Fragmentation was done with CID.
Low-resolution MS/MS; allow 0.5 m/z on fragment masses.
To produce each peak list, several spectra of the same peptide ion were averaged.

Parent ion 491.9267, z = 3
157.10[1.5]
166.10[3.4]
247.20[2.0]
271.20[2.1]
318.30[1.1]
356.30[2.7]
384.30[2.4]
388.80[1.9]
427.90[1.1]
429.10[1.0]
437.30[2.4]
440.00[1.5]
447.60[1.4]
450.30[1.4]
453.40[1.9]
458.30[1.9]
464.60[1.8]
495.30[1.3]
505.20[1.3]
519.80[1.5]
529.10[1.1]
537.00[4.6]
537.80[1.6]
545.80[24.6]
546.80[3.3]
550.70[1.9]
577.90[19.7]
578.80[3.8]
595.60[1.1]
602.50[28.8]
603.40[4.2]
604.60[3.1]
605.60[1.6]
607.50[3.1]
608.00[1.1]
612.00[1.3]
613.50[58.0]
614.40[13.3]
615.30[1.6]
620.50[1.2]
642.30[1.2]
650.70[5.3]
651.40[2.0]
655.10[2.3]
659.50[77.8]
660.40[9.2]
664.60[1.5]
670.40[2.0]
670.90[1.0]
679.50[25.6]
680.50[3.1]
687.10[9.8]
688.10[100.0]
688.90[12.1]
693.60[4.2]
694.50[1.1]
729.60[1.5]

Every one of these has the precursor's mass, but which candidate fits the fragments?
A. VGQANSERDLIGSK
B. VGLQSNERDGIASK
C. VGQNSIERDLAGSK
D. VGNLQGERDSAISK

Chosen: D (VGNLQGERDSAISK). The b and y ions that match come to 7 for A, 8 for B, 7 for C and 14 for D.

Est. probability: 99%
Fragment matches:
| m/z | ion |
|---|---|
| 271.20 | b3 |
| 384.30 | b4 |
| 545.80 | y10²⁺ |
| 602.50 | y11²⁺ |
| 659.50 | y12²⁺ |
| 688.10 | y13²⁺ |